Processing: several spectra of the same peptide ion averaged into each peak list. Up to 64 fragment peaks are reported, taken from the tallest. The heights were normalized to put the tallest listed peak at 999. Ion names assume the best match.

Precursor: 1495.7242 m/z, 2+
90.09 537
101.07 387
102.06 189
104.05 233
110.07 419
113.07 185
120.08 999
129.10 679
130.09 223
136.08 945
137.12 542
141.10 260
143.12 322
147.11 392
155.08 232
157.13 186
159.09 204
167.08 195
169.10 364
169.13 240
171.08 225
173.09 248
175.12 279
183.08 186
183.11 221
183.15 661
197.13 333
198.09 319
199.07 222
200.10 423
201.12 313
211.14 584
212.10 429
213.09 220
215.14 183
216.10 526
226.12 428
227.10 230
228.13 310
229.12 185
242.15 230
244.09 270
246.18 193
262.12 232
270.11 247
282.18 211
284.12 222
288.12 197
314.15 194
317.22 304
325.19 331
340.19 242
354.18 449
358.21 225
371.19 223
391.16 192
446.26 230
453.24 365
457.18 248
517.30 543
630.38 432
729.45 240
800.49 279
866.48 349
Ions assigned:
102.06  immonium E
104.05  immonium M
129.10  y1-H2O
130.09  y1-NH3
136.08  immonium Y
147.11  y1
228.13  internal-AVG
244.09  internal-EGG
246.18  y2
284.12  internal-APN[+0.9840]
317.22  y3
371.19  internal-AEAV
446.26  y4
457.18  b5-H2O
517.30  y5
630.38  y6
729.45  y7
800.49  y8
Rank 1: GMNTAVGDEGGYAPN[+0.9840]LGSNAEALAVIAEAVK
Estimated confidence: toss-up, 50%
Could also be: GMNTAVGDEGGYAPNLGSN[+0.9840]AEALAVIAEAVK (long shot, 35%)
The site of the modification is ambiguous.
Source protein: Enolase (eno, P0A6P9)

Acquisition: The sample analysed here came from Escherichia coli. Ion dissociation was performed by HCD.